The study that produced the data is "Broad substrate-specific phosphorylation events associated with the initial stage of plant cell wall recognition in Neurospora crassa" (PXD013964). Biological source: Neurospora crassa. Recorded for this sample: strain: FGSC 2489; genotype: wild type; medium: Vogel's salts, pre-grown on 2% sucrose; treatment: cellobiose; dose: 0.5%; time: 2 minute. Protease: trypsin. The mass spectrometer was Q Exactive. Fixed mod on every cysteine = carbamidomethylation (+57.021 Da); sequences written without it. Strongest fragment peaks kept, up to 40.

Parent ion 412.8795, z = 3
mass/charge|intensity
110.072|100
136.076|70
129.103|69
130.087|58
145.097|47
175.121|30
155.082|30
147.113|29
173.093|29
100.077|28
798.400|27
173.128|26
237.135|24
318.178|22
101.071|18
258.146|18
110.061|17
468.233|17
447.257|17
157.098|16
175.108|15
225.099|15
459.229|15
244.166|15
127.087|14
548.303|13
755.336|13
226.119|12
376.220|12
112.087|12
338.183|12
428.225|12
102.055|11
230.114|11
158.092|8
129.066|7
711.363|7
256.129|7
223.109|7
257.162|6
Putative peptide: TTVHSYTATQK
Probability correct: 99%
Elemental formula: C53H85N15O19
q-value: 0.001
Species: Neurospora crassa
Termini: one end was not made by the enzyme
Order taken from the database: T1-V3, T9-Q10
Labelled peaks: {"imm. Q": 101.07, "imm. H": 110.07, "y1-18": 129.10, "y1-17": 130.09, "imm. Y": 136.08, "internal TA-28": 145.10, "y1": 147.11, "internal TA-18": 155.08, "internal TA": 173.09, "a2": 175.11, "internal HS": 225.10, "internal TQ": 230.11, "internal VH": 237.14, "y2-18": 257.16, "y2-17": 258.15, "internal TVH": 338.18, "y3": 376.22, "y4": 447.26, "y8-18^2": 459.23, "y8^2": 468.23, "y5": 548.30, "y6": 711.36, "y7": 798.40}